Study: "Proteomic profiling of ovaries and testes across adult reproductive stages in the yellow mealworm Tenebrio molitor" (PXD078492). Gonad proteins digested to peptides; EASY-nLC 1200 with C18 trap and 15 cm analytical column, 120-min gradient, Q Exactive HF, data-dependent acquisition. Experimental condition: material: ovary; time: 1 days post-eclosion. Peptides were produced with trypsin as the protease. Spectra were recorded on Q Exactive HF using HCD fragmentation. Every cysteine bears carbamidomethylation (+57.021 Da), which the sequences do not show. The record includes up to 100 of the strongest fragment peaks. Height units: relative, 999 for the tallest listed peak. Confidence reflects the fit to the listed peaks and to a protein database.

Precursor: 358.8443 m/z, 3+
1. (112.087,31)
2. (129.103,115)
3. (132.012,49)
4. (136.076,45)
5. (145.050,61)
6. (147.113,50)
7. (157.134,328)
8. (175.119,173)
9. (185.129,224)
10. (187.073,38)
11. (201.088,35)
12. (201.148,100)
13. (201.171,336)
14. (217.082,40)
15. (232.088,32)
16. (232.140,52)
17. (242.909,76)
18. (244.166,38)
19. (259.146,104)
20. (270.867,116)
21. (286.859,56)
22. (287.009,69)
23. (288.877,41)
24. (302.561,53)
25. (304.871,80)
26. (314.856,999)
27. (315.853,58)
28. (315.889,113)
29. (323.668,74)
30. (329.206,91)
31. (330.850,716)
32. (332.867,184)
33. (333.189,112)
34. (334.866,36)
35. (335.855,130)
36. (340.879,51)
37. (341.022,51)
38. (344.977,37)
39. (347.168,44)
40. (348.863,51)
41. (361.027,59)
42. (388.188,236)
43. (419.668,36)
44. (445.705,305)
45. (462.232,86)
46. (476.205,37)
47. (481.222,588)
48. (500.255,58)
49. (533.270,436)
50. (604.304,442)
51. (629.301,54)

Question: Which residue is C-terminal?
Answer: Arginine, written R.

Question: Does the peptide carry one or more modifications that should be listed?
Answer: No, none.

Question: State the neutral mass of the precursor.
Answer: A neutral mass of 1073.511 Da follows from (m/z − 1.00728) × 3.

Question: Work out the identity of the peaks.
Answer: 112.087 (immonium R-NH3) | 157.134 (a2) | 175.119 (y1) | 185.129 (b2) | 259.146 (y4++) | 323.668 (y5++) | 388.188 (y6++) | 445.705 (y7++) | 481.222 (y8++) | 500.255 (y4-NH3) | 629.301 (y5-NH3)

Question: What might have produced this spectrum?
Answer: LADEEGRER
Est. probability: 99%
Not ruled out: none found

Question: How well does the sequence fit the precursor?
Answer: The deviation from the calculated m/z of 358.8440 is +0.9 ppm.